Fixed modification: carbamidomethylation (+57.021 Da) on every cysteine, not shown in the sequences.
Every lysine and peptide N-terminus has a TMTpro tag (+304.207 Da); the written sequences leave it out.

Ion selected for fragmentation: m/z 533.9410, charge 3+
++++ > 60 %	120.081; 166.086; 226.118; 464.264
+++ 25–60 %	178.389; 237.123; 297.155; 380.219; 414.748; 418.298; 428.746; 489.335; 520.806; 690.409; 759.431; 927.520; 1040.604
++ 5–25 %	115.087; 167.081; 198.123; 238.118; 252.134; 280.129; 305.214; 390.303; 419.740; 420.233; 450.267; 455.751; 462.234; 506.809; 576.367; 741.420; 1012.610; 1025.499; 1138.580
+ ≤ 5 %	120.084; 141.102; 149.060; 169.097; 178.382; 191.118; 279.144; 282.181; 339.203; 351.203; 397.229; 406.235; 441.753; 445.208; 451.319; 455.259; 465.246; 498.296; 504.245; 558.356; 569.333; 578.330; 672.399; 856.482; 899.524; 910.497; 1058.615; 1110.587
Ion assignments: 120.081 (F immonium) | 141.102 (internal PA-CO) | 166.086 (y(1)+) | 169.097 (internal PA) | 198.123 (internal PQ-CO) | 226.118 (internal PQ) | 237.123 (y(2)+) | 282.181 (internal PAL) | 297.155 (internal PQA) | 305.214 (whole tag) | 339.203 (internal LPQ) | 390.303 (a(1)+) | 418.298 (b(1)+) | 445.208 (y(4)-NH3+) | 462.234 (y(4)+) | 489.335 (b(2)+) | 558.356 (b(3)-H2O+) | 576.367 (b(3)+) | 578.330 (internal PALPQA) | 672.399 (b(4)-H2O+) | 690.409 (b(4)+) | 759.431 (b(5)-H3PO4+) | 856.482 (b(6)-H3PO4+) | 927.520 (b(7)-H3PO4+) | 1025.499 (b(7)+) | 1040.604 (b(8)-H3PO4+) | 1110.587 (a(8)+) | 1138.580 (b(8)+)
Suggested sequence: LASNS(ph)PALPQAF
Est. probability: 0.99
Monoisotopic mass: 1598.8030 Da; Precursor mass error: -1.2 ppm; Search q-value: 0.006; From protein: 26S proteasome non-ATPase regulatory subunit 9 (Psmd9, Q3THC1); Observed mass: 1598.801 Da; Specificity: one end was not made by the enzyme; Residues the ladder does not order: S5-A7, P9-Q10

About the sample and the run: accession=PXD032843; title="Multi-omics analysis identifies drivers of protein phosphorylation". Organism: Mus musculus. The digesting enzyme was trypsin. The fragmentation method was HCD.